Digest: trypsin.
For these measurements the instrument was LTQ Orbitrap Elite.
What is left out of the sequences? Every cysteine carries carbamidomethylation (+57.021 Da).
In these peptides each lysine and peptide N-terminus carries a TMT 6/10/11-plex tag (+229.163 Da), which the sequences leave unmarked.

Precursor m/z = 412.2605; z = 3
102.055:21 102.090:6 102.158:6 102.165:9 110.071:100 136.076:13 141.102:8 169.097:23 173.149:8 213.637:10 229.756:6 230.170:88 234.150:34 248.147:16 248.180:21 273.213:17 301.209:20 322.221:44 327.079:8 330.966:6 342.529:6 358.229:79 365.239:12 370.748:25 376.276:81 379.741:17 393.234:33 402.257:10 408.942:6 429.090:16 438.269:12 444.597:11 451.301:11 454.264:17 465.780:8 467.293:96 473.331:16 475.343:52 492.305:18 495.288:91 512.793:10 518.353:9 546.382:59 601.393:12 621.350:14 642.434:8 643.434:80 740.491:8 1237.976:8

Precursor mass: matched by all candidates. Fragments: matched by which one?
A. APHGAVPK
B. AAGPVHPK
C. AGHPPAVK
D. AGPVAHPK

C - AGHPPAVK. b and y ions that find a matching peak: 5 for A, 3 for B, 11 for C and 4 for D.

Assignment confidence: near certain
Fragment matches: [(110.071, "Imm-H"), (141.102, "internal PA-CO"), (169.097, "internal PA"), (230.170, "cleaved tag"), (248.147, "b3^2+"), (273.213, "a1"), (301.209, "b1"), (322.221, "y4^2+"), (358.229, "b2"), (370.748, "y5^2+"), (376.276, "y1"), (467.293, "a3"), (475.343, "y2"), (495.288, "b3"), (546.382, "y3"), (643.434, "y4"), (740.491, "y5")]